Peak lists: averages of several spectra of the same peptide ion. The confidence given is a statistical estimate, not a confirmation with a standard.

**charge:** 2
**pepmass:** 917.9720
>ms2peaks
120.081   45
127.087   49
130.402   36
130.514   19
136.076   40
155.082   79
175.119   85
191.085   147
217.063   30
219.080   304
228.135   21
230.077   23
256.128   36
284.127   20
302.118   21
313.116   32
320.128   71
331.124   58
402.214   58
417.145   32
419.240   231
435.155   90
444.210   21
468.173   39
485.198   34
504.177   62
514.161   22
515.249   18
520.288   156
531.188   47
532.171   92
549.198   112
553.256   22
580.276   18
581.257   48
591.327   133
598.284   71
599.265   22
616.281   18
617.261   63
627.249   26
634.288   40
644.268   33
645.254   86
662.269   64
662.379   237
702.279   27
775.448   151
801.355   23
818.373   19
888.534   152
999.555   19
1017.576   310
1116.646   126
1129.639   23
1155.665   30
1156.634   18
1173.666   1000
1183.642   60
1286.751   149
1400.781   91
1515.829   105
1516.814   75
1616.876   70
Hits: {"M(ox)ATDNIGVELLAATPFR": 0.99}
Formula: C80H131N21O26S | Calculated mass: 1833.9295 Da | Backbone bonds with an ion: 13 of 16 | Protein's organism: Escherichia coli | Residues whose order the peaks leave open: M1-A2, L11-A12, P15-F16
Fragment ions: 175.12 -> y1+ +R, 419.24 -> y3+ +PF, 520.29 -> y4+ +T, 591.33 -> y5+ +A, 775.45 -> y7+ +LA, 888.53 -> y8+ +L, 1017.58 -> y9+ +E, 1116.65 -> y10+ +V, 1173.67 -> y11+ +G, 1286.75 -> y12+ +I, 1400.78 -> y13+ +N, 1515.83 -> y14+ +D, 1616.88 -> y15+ +T, 219.08 -> b2+ +M(ox)A, 320.13 -> b3+ +T, 435.16 -> b4+ +D, 549.20 -> b5+ +N, 818.37 -> b8+ +IGV, 402.21 -> y3-NH3+, 999.56 -> y9-H2O+, 1155.67 -> y11-H2O+, 1156.63 -> y11-NH3+, 155.08 -> b2-CH4SO+, 256.13 -> b3-CH4SO+, 302.12 -> b3-H2O+, 417.15 -> b4-H2O+, 485.20 -> b5-CH4SO+, 531.19 -> b5-H2O+, 532.17 -> b5-NH3+, 598.28 -> b6-CH4SO+, 644.27 -> b6-H2O+, 645.25 -> b6-NH3+, 702.28 -> b7-NH3+, 801.36 -> b8-NH3+, 191.09 -> a2+, 228.14 -> int(NI), 230.08 -> int(DN), 313.12 -> int(TDN-H2O), 331.12 -> int(TDN), 444.21 -> int(TDNI), 120.08 -> imm. F, 1516.81 -> y14+ 13C

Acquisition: Sample organism: Escherichia coli. Precursor fragmentation: HCD.